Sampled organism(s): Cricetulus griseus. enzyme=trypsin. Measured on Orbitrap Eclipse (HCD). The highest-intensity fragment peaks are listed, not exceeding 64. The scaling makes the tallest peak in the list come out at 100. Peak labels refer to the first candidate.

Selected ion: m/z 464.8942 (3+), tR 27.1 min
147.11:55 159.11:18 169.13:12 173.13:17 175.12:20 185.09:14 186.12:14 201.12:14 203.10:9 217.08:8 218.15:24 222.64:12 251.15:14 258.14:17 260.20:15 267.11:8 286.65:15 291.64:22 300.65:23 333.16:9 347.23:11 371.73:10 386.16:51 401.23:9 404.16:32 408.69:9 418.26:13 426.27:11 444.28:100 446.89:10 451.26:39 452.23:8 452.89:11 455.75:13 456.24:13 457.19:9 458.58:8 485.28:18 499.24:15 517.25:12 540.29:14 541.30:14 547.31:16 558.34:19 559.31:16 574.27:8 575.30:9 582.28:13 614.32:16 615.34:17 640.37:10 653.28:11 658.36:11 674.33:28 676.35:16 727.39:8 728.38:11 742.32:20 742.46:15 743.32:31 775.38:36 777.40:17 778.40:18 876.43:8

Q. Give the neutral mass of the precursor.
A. 1391.661 Da; that is (m/z − 1.00728) times 3.

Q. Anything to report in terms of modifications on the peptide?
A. No, nothing to report.

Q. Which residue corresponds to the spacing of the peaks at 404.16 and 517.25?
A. With a residue mass of 113.08, leucine or isoleucine (L/I) matches the gap of 113.09.

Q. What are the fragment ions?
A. 147.11 -> y1 +K | 260.20 -> y2 +L | 347.23 -> y3 +S | 444.28 -> y4 +P | 222.64 -> y4++ | 559.31 -> y5 +D | 674.33 -> y6 +D | 775.38 -> y7 +T | 876.43 -> y8 +T | 267.11 -> b2 +EH | 404.16 -> b3 +H | 517.25 -> b4 +I | 426.27 -> y4-H2O | 541.30 -> y5-H2O | 386.16 -> b3-H2O | 499.24 -> b4-H2O | 300.65 -> b5-H2O++ | 408.69 -> b7-H2O++ | 173.13 -> internal-SL-CO | 185.09 -> internal-PS | 201.12 -> internal-SL | 203.10 -> internal-TT | 217.08 -> internal-TD | 251.15 -> internal-HI

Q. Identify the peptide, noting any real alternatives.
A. EHHITTDDPSLK
Confidence: 99%